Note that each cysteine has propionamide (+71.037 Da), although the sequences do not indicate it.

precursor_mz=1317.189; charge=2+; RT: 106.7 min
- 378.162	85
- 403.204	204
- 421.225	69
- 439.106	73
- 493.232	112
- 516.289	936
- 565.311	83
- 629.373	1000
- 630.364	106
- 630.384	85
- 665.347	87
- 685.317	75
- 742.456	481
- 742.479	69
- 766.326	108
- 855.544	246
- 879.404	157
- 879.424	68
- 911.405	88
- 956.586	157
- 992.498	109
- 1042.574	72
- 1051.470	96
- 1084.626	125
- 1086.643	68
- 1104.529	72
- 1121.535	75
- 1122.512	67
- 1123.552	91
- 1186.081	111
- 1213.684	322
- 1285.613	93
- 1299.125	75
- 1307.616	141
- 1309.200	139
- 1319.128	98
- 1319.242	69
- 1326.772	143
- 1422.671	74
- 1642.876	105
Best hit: YESLASDLLEWIEQTIIILNNR
Match confidence: 99%
Modifications: none
Theoretical neutral mass: 2632.3748 Da
Intensity explained: 65%
Cleavages seen: 13 of 21
Protein: Spectrin beta chain, non-erythrocytic 1 (SPTBN1, Q01082)
Residues: 307-328
Observed mass: 2632.363 Da
Fragment assignments:
- 378.162	85 <?>
- 403.204	204 <y3>
- 421.225	69 <?>
- 439.106	73 <?>
- 493.232	112 <b4>
- 516.289	936 <y4>
- 565.311	83 <?>
- 629.373	1000 <y5>
- 630.364	106 <?>
- 630.384	85 <?>
- 665.347	87 <?>
- 685.317	75 <?>
- 742.456	481 <y6>
- 742.479	69 <?>
- 766.326	108 <b7>
- 855.544	246 <y7>
- 879.404	157 <b8>
- 879.424	68 <?>
- 911.405	88 <?>
- 956.586	157 <y8>
- 992.498	109 <b9>
- 1042.574	72 <?>
- 1051.470	96 <?>
- 1084.626	125 <?>
- 1086.643	68 <?>
- 1104.529	72 <?>
- 1121.535	75 <b10>
- 1122.512	67 <?>
- 1123.552	91 <?>
- 1186.081	111 <?>
- 1213.684	322 <y10>
- 1285.613	93 <?>
- 1299.125	75 <?>
- 1307.616	141 <b11>
- 1309.200	139 <?>
- 1319.128	98 <?>
- 1319.242	69 <?>
- 1326.772	143 <y11>
- 1422.671	74 <?>
- 1642.876	105 <?>

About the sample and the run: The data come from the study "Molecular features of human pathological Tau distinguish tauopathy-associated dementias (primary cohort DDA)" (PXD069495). Sample origin: Homo sapiens. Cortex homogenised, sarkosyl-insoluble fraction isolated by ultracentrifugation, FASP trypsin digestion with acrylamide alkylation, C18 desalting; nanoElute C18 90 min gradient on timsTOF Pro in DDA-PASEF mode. Peptides were produced with trypsin as the protease. Spectrometer: timsTOF Pro.